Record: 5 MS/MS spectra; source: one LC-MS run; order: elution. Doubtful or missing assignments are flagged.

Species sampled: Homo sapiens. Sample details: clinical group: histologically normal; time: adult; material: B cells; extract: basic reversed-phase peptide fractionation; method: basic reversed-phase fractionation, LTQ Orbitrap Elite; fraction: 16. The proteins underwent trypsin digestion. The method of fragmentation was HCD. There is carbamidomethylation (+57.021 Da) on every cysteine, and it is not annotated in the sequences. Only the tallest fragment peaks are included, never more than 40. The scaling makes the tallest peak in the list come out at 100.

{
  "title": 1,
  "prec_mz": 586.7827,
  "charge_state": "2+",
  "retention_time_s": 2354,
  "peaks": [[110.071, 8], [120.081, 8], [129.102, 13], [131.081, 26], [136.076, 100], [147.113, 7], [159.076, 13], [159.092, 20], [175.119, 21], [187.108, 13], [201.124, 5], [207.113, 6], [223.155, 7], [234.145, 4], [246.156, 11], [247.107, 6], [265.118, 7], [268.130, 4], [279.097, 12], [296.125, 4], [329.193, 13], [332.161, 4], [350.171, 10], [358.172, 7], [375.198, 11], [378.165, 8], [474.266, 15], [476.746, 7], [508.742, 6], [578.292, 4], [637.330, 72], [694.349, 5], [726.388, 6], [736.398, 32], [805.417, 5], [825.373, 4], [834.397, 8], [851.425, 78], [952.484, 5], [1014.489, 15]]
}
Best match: SAYN(deam)VYVAER, 99%
Share of listed intensity explained: 69%; Bonds covered: 7 of 9
Fragment assignments: 175.119: y1, 375.198: y3, 474.266: y4, 637.330: y5, 736.398: y6, 851.425: y7, 1014.489: y8, 159.076: b2, 358.172: y3-NH3, 834.397: y7-NH3, 131.081: a2, 279.097: internal YN(deam), 378.165: internal YN(deam)V, 136.076: immonium Y

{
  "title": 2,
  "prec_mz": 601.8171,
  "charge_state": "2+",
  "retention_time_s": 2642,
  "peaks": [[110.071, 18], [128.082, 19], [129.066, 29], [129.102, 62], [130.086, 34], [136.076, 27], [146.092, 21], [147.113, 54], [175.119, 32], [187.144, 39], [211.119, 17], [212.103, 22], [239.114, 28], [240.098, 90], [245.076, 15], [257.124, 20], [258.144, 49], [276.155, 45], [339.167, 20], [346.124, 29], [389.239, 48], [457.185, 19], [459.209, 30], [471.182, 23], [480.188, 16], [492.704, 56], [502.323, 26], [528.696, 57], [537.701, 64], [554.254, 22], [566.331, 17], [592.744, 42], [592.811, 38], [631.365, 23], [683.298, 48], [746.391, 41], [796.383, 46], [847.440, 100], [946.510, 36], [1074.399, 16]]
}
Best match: QQVTDELLEK, 99%
Share of listed intensity explained: 63%; Bonds covered: 8 of 9
Fragment assignments: 147.113: y1, 276.155: y2, 389.239: y3, 502.323: y4, 631.365: y5, 746.391: y6, 847.440: y7, 946.510: y8, 257.124: b2, 129.102: y1-H2O, 130.086: y1-NH3, 258.144: y2-H2O, 239.114: b2-H2O, 240.098: b2-NH3, 339.167: b3-NH3, 554.254: b5-H2O, 683.298: b6-H2O, 796.383: b7-H2O, 592.811: prec-H2O++, 245.076: internal DE, 346.124: internal TDE, 459.209: internal TDEL

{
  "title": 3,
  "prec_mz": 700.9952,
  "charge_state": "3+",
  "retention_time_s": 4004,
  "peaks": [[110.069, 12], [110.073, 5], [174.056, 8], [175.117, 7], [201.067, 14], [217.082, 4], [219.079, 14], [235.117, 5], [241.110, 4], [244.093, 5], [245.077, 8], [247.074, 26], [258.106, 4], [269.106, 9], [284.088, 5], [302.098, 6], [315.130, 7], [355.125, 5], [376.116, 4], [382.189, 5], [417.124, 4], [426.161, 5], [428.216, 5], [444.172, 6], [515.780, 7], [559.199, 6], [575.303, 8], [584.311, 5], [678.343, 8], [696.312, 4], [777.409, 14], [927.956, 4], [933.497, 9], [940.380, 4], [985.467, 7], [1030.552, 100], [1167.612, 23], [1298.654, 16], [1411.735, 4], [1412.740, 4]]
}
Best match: MDEGDAAIMHPGVVCIMVR, 99%
Share of listed intensity explained: 82%; Bonds covered: 11 of 18
Fragment assignments: 175.117: y1, 678.343: y5, 777.409: y6, 933.497: y8, 1030.552: y9, 515.780: y9++, 1167.612: y10, 584.311: y10++, 1298.654: y11, 1411.735: y12, 927.956: y17++, 985.467: y18++, 247.074: b2, 376.116: b3, 219.079: a2, 217.082: internal DE-CO, 235.117: internal HP, 241.110: internal MH-CO, 244.093: internal GDA, 245.077: internal DE, 258.106: internal DAA, 269.106: internal MH, 284.088: internal DEG-H2O, 302.098: internal DEG, 315.130: internal GDAA, 382.189: internal IMH, 417.124: internal DEGD, 110.069: immonium H, 1412.740: y12 M+1

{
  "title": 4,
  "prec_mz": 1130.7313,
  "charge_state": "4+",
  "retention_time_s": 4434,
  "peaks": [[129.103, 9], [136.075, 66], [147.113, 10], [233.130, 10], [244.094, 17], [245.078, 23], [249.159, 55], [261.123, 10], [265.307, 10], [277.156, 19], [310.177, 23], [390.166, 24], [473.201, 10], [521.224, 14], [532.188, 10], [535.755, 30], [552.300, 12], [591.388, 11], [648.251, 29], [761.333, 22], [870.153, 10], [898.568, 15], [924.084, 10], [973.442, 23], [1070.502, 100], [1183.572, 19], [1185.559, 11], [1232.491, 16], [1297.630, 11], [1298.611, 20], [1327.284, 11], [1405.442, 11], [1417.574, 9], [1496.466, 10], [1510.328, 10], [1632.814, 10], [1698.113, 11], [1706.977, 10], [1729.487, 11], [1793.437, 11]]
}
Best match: YLDEGETDEDKMEEYKDELEMQQDEENLPYEEEIYK with an M+1 precursor, 80%
Fragment assignments: 147.113: y1, 310.177: y2, 552.300: y4, 973.442: y7, 1070.502: y8, 535.755: y8++, 1183.572: y9, 1297.630: y10, 277.156: b2, 521.224: b4, 129.103: y1-H2O, 249.159: a2, 233.130: internal PY-CO, 244.094: internal QD, 245.078: internal DE, 261.123: internal PY, 390.166: internal PYE, 648.251: internal PYEEE, 761.333: internal PYEEEI, 136.075: immonium Y

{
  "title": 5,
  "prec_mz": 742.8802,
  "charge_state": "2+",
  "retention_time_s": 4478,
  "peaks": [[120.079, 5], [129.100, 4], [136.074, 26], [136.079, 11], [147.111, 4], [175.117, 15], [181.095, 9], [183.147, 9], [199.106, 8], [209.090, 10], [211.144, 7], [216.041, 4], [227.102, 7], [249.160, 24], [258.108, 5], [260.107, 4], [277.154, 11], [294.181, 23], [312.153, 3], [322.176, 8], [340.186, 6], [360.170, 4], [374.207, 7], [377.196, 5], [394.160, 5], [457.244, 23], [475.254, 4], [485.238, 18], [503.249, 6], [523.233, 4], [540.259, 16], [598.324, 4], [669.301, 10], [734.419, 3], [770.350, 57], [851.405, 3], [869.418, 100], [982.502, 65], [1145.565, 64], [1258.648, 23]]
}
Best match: EPIYIVTEYMAR, 99%
Share of listed intensity explained: 84%; Bonds covered: 9 of 11
Fragment assignments: 175.117: y1, 377.196: y3, 540.259: y4, 669.301: y5, 770.350: y6, 869.418: y7, 982.502: y8, 1145.565: y9, 1258.648: y10, 227.102: b2, 340.186: b3, 503.249: b4, 360.170: y3-NH3, 523.233: y4-NH3, 851.405: y7-H2O, 209.090: b2-H2O, 322.176: b3-H2O, 485.238: b4-H2O, 598.324: b5-H2O, 199.106: a2, 475.254: a4, 183.147: internal PI-CO, 211.144: internal PI, 249.160: internal IY-CO, 277.154: internal IY, 374.207: internal PIY, 394.160: internal TEY, 136.074: immonium Y